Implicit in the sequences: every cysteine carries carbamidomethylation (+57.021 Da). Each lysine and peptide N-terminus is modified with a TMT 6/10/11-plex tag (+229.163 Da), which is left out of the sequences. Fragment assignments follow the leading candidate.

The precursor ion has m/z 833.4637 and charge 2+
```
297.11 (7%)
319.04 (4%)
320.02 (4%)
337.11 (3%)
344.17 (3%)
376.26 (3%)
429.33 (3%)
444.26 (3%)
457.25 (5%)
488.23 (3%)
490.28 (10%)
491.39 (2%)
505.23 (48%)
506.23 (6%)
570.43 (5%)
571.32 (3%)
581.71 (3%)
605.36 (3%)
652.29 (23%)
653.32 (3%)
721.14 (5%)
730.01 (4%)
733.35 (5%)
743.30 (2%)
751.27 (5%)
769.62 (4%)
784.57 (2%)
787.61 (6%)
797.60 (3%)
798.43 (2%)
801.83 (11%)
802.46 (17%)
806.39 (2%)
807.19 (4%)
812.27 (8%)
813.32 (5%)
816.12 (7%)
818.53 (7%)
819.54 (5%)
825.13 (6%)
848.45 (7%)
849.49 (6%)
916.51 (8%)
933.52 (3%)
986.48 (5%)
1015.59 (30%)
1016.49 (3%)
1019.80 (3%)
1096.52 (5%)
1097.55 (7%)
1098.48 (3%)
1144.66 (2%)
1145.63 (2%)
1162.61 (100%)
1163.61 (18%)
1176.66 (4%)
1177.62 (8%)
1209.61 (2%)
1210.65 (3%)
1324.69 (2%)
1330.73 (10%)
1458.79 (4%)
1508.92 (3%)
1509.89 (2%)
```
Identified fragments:
y1+ +K	376.26
y2+ +N	490.28
y3+ +D	605.36
y5+ +NV	818.53
y6+ +D	933.52
y7+ +Y	1096.52
y8+ +I	1209.61
b1+ +N	344.17
b2+ +L	457.25
b3+ +I	570.43
b4+ +Y	733.35
b5+ +D	848.45
b8+ +NVD	1176.66
y6-NH3+	916.51
a2+	429.33
y2+ isotope	491.39
Matches:
- NLIYDNVDNK (0.90)
Calculated mass: 1664.9139 Da
Bonds covered: 8 of 9
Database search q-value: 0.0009
Source protein: Plakophilin-3 (Pkp3, Q9QY23)
Location: 387-396
Organism: Mus musculus
Residues the ladder does not order: N6-V7

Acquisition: The biological source of the sample is Mus musculus. Digestion protease: trypsin. Spectra from Orbitrap Fusion Lumos, fragmentation method CID. Fragments were measured at unit resolution, so match them within 0.5 m/z.